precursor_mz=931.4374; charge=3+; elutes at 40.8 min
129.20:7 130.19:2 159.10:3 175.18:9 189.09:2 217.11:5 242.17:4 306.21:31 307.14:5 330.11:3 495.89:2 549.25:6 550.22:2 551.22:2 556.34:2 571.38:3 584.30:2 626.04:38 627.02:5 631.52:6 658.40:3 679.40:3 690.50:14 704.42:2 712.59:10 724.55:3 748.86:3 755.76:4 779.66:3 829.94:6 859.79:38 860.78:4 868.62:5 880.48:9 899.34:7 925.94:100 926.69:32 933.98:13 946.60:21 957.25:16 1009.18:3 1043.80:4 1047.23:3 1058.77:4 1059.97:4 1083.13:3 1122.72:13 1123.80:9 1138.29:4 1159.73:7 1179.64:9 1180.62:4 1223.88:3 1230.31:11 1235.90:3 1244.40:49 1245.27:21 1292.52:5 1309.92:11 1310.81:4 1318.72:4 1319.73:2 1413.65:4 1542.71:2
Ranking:
  SEIQAEQDRKVEEVRDAMENEMR (firm)
Chemical formula: C111H186N36O44S2
Calculated monoisotopic mass: 2791.2865 Da
Share of listed intensity explained: 49%
Cleavages seen: 12 of 22
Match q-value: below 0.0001
Protein's organism: Mus musculus
Measured neutral mass: 2791.290 Da
Peak labels: 175.18 = y1, 189.09 = a2, 217.11 = b2, 306.21 = y2, 330.11 = b3, 549.25 = y4, 550.22 = y4 M+1, 626.04 = y10++, 631.52 = y15+++, 658.40 = b6, 690.50 = y11++, 712.59 = y17+++, 859.79 = y21+++, 868.62 = y14++, 880.48 = y7, 946.60 = y15++, 957.25 = b16++, 1122.72 = b19++, 1179.64 = b20++, 1244.40 = b21++, 1309.92 = b22++, 1413.65 = b12, 1542.71 = b13

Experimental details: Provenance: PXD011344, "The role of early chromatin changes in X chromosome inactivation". The sample under study is from Mus musculus. Sample conditions: strain: TX1072 female embryonic stem cell line or derived clone; material: embryonic stem cell nuclear extract; extract: anti-FLAG immunoprecipitation, on-bead digest. The proteins were cleaved with trypsin. The instrument was Orbitrap Fusion, and the fragmentation method was HCD. Low-resolution MS/MS; allow 0.5 m/z on fragment masses.